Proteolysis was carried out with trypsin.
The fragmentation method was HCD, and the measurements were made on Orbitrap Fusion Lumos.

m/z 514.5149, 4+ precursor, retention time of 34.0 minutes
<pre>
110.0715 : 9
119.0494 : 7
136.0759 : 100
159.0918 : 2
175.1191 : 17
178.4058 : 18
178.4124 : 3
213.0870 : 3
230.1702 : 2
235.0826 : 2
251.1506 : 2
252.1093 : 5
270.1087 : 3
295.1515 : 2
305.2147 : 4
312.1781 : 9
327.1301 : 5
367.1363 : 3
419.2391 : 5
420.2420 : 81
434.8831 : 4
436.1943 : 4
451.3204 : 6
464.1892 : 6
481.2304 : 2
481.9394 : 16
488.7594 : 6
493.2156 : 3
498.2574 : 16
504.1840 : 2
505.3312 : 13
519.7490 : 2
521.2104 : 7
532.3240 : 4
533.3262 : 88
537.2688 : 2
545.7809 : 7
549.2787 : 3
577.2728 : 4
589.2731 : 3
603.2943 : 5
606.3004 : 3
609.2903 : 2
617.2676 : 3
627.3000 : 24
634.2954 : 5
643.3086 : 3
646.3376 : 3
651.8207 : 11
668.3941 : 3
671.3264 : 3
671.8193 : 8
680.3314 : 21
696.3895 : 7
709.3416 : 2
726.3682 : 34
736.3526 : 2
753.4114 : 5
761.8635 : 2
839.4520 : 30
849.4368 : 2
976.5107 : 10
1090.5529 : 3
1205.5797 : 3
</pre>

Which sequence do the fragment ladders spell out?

Precursor (4+) at m/z 514.5149: neutral mass 2054.030 Da.

y ladder from the C-terminus, baseline water + proton = 19.018:
y1 175.1191: +156.1013 = R
y2 312.1781: +137.0590 = H
y3 498.2574: +186.0793 = W
y4 627.3000: +129.0426 = E
y5 726.3682: +99.0682 = V
y6 839.4520: +113.0838 = L/I
y7 976.5107: +137.0587 = H
y8 1090.5529: +114.0422 = N
y9 1205.5797: +115.0268 = D
Last y ion to MH+: 849.46 = a gap that this step does not resolve

From the N-terminus, the b series, with one proton (1.007) as its origin:
b1 420.2420: +419.2347 = D with the terminal +304.21
b2 533.3262: +113.0842 = L/I
b3 696.3895: +163.0633 = Y
b4 753.4114: +57.0219 = G

Joining the ladders at b 753.4114 and y 1205.5797: 97.05 = P

(+304.21)-DLYGPDNHLVEWHR matches; calculated mass 2054.029 Da. Caveat: nothing in these steps tells L from I.

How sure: 99%
Fragment assignments: 175.1191 y1, 312.1781 y2, 498.2574 y3, 627.3000 y4, 726.3682 y5, 839.4520 y6, 976.5107 y7, 488.7594 y7++, 1090.5529 y8, 545.7809 y8++, 1205.5797 y9, 603.2943 y9++, 651.8207 y10++, 434.8831 y10+++, 680.3314 y11++, 761.8635 y12++, 420.2420 b1, 533.3262 b2, 696.3895 b3, 753.4114 b4, 295.1515 y2-NH3, 481.2304 y3-NH3, 609.2903 y4-H2O, 709.3416 y5-NH3, 537.2688 y8-NH3++, 643.3086 y10-NH3++, 671.3264 y11-H2O++, 671.8193 y11-NH3++, 505.3312 a2, 668.3941 a3, 213.0870 internal PD, 251.1506 internal HL, 252.1093 internal NH, 270.1087 internal GPD, 327.1301 internal PDN, 367.1363 internal DNH, 464.1892 internal PDNH, 577.2728 internal PDNHL, 110.0715 immonium H, 136.0759 immonium Y, 159.0918 immonium W, 305.2147 whole tag